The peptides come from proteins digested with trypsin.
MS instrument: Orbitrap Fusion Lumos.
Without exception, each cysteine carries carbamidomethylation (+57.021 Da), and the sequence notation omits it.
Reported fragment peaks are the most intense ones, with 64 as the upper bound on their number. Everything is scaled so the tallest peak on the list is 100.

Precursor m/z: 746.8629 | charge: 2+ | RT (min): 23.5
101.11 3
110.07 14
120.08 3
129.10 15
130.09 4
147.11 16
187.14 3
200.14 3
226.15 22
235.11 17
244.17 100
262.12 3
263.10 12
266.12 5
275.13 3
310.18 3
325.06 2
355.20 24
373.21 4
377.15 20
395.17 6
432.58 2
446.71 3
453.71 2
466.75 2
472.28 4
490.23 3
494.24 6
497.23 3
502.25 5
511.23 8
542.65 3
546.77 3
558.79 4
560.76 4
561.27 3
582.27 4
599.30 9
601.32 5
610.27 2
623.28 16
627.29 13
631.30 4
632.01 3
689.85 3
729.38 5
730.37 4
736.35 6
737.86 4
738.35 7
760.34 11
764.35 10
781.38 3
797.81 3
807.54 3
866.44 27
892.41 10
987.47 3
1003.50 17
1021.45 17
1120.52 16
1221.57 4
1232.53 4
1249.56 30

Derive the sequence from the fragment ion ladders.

The neutral mass calculated from the precursor m/z 746.8629 and charge 2+ is 1491.711 Da.

Reading the y ions from the C-terminus, with water plus a proton (19.018) as the start:
y1 147.11: +128.09 = K
y2 244.17: +97.06 = P
y3 373.21: +129.04 = E
y4 472.28: +99.07 = V
y5 601.32: +129.04 = E
y6 729.38: +128.06 = Q
y7 866.44: +137.06 = H
y8 1003.50: +137.06 = H
Gap between the last y ion and the whole peptide (MH+): 489.22 = an unresolved gap

The b series goes from the N-terminus, and its starting value is a proton (1.007):
b2 263.10: +262.09 = possibly D + F, or M + M (order not shown)
b3 377.15: +114.05 = N
b4 490.23: +113.08 = L/I
b5 627.29: +137.06 = H
b6 764.35: +137.06 = H
b7 892.41: +128.06 = Q
b8 1021.45: +129.04 = E
b9 1120.52: +99.07 = V
b10 1249.56: +129.04 = E
Remainder from the last b ion to MH+ minus water: 225.15 = possibly K + P (order not shown)

So far the sequence reads [262.09]NLHHQEVEPK, with masses in place of the unread parts. Leu and Ile weigh the same, so both are written L.

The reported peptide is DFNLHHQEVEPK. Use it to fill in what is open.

DF weighs 262.095, for the gap of 262.09.
Total: 1491.711 Da calculated, 1491.711 Da from the precursor.

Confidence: secure, 99%
Annotated peaks: 101.11 = K immonium | 110.07 = H immonium | 120.08 = F immonium | 129.10 = y1-H2O | 130.09 = y1-NH3 | 147.11 = y1 | 226.15 = y2-H2O | 235.11 = a2 | 244.17 = y2 | 262.12 = internal FN | 263.10 = b2 | 266.12 = internal HQ | 275.13 = internal HH | 355.20 = y3-H2O | 373.21 = y3 | 377.15 = b3 | 395.17 = internal HQE | 446.71 = b7++ | 472.28 = y4 | 490.23 = b4 | 494.24 = internal HQEV | 502.25 = y8++ | 511.23 = b8++ | 558.79 = y9++ | 560.76 = b9++ | 599.30 = a5 | 601.32 = y5 | 610.27 = b5-NH3 | 627.29 = b5 | 729.38 = y6 | 736.35 = a6 | 737.86 = parent-H2O++ | 738.35 = parent-NH3++ | 764.35 = b6 | 866.44 = y7 | 892.41 = b7 | 1003.50 = y8 | 1021.45 = b8 | 1120.52 = b9 | 1221.57 = a10 | 1232.53 = b10-NH3 | 1249.56 = b10